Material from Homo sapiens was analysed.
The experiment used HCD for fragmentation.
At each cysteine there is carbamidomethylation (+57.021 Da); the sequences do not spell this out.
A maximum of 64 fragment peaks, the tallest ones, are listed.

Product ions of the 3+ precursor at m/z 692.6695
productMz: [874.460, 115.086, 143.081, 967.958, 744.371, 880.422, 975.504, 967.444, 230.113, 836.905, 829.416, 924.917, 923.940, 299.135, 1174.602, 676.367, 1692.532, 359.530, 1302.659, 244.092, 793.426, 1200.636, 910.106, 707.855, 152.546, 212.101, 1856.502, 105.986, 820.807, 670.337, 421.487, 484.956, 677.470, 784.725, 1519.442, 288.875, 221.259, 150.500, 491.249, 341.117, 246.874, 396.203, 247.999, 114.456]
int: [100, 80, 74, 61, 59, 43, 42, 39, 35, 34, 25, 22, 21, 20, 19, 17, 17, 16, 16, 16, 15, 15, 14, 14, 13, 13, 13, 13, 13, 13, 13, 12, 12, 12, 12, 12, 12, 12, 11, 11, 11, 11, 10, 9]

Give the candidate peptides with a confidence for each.
AASSSGQGQQAQTPTGKQTDK - almost certain, 99%

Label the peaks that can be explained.
m/z 115.086: a2
m/z 143.081: b2
m/z 212.101: b3-H2O
m/z 230.113: b3
m/z 299.135: b4-H2O
m/z 491.249: y4
m/z 676.367: y6
m/z 744.371: y14 2+
m/z 836.905: y16 2+
m/z 874.460: y8
m/z 880.422: y17 2+
m/z 923.940: y18 2+
m/z 975.504: y9
m/z 1174.602: y11
m/z 1302.659: y12